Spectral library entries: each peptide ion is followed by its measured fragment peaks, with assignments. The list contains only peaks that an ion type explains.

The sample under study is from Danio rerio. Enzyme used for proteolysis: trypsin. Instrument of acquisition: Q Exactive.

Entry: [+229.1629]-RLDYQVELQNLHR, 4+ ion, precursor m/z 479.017
```text
* 101.071, 22 imm. Q
* 102.056, 24 imm. E
* 110.072, 88 imm. H
* 136.076, 25 imm. Y
* 158.093, 7 y1-NH3+
* 175.119, 60 y1+
* 230.170, 77 intact tag
* 251.150, 7 internal LH
* 295.152, 8 y2-NH3+
* 307.695, 85 b3++
* 312.178, 23 y2+
* 389.227, 19 b4++
* 425.263, 20 y3+
* 453.256, 100 b5++
* 502.793, 7 b6++
* 522.279, 7 y4-NH3+
* 539.305, 24 y4+
* 567.310, 41 b7++
* 597.356, 27 b3-NH3+
* 614.386, 7 b3+
* 905.507, 30 b5+
```
Reliability: 98%

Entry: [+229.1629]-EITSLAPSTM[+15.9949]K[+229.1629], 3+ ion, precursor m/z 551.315
```text
* 230.170, 81 intact tag
* 331.217, 10 a1+
* 359.213, 42 b1+
* 376.276, 68 y1+
* 459.313, 27 y2-CH4SO+
* 472.298, 23 b2+
* 560.361, 24 y3-CH4SO+
* 573.346, 47 b3+
* 624.355, 8 y3+
* 632.383, 24 a4+
* 642.365, 69 b4-H2O+
* 647.392, 36 y4-CH4SO+
* 660.377, 100 b4+
* 744.445, 29 y5-CH4SO+
* 745.471, 18 a5+
* 755.450, 23 b5-H2O+
* 773.462, 38 b5+
* 844.499, 9 b6+
```
Reliability: 99%